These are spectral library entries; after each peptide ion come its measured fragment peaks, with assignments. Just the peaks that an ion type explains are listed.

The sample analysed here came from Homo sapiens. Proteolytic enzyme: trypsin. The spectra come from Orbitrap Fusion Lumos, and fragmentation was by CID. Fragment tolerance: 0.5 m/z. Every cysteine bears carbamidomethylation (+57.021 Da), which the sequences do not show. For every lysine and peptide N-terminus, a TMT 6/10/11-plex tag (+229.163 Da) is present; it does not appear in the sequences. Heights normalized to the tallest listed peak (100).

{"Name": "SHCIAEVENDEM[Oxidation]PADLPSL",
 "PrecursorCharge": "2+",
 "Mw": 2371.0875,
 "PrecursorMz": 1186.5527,
 "ions": [[437.22,8.2,"b(2)-NH3"],[596.44,14.4,"b(3)-H2O"],[699.44,26.0,"a(4)"],[712.41,12.6,"y(7)"],[727.39,8.3,"b(4)"],[757.46,11.9,"b(11)(2+)"],[798.71,18.2,"b(5)"],[831.02,34.6,"b(12)(2+)"],[915.16,10.5,"b(14)(2+)"],[972.57,100.0,"b(15)(2+)"],[1026.57,26.1,"b(7)"],[1027.63,13.8,"b(7)+i"],[1155.70,23.6,"b(8)"],[1269.64,8.5,"b(9)"],[1384.71,21.3,"b(10)"],[1513.73,18.0,"b(11)"],[1660.70,39.9,"b(12)"],[1661.76,10.9,"b(12)+i"],[1943.86,9.0,"b(15)"]]}
Assignment confidence: confident, 99%

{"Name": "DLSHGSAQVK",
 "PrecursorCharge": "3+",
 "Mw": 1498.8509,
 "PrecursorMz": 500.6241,
 "ions": [[341.78,20.2,"b(4)(2+)"],[345.27,3.5,"b(1)"],[370.25,32.8,"b(5)(2+)"],[376.28,59.2,"y(1)"],[377.28,8.1,"y(1)+i"],[404.88,24.0,"b(6)-H2O(2+)"],[413.79,52.9,"b(6)(2+)"],[440.34,44.1,"b(7)-H2O(2+) or b(2)-H2O"],[449.30,44.7,"b(7)(2+)"],[475.38,49.5,"y(2)"],[476.43,9.1,"y(2)+i"],[494.78,100.0,"parent-H2O(3+)"],[513.39,69.0,"b(8)(2+)"],[545.29,13.0,"b(3)"],[562.84,48.0,"b(9)(2+)"],[603.40,39.6,"y(3)"],[604.46,6.7,"y(3)+i"],[674.35,24.7,"y(4)"],[675.34,5.3,"y(4)+i"],[682.38,21.5,"b(4)"],[761.42,9.4,"y(5)"],[818.55,11.7,"y(6)"]]}
Assignment confidence: confident, 99%